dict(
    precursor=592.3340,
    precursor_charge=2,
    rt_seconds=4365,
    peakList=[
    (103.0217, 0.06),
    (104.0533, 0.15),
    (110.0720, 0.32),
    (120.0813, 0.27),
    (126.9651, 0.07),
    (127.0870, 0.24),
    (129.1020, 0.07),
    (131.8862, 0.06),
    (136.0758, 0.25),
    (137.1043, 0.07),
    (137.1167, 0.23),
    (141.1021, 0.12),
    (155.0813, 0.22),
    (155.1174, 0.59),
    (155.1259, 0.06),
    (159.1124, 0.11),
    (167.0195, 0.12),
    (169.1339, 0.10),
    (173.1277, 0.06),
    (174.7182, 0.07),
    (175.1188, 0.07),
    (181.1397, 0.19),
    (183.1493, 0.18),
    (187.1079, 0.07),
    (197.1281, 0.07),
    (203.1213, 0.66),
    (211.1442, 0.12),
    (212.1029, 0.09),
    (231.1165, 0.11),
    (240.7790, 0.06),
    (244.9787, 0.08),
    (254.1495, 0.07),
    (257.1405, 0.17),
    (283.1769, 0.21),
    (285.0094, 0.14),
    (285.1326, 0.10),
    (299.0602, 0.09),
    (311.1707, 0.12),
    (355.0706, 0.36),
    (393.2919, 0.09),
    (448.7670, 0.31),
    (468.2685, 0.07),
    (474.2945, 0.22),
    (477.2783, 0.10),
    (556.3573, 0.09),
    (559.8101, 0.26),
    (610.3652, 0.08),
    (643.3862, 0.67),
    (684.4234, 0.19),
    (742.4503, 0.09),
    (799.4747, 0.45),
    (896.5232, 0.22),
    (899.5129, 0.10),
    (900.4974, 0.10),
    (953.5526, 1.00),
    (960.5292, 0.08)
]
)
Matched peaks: y1 (181.1397), y3 (393.2919), y4 (556.3573), y5 (643.3862), y6 (742.4503), y7 (799.4747), y8 (896.5232), y8^2+ (448.7670), y9 (953.5526), y9^2+ (477.2783), b2 (231.1165), y9-H2O^2+ (468.2685), a2 (203.1213), internal GP-CO (127.0870), internal GP (155.0813), internal VS-CO (159.1124), internal VS (187.1079), internal GPG (212.1029), internal PGV (254.1495), internal GPGV (311.1707), imm M (104.0533), imm Y (136.0758)
Proposed sequence: VMGPGVSYLVR[Label:13C(6)]
Certainty: confident
Competing matches: none close
Modifications: a heavy SILAC label on R11
Chemical formula: C47[13C]6H88N14O14S
Calculated monoisotopic mass: 1182.6526 Da
Mass error: +0.7 ppm
Matched intensity: 52%
Source protein: SHC-transforming protein 1 (SHC1, P29353)
Position in protein: 155-165
Neutral mass: 1182.653 Da

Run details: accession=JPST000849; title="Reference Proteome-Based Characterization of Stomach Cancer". The biological source of the sample is Homo sapiens. Sample details: strain: SNU-1; material: cells; health: stomach cancer; fraction: fraction 7. Digestion enzyme: trypsin. The peptide ions were fragmented by HCD; the mass spectrometer was Q Exactive.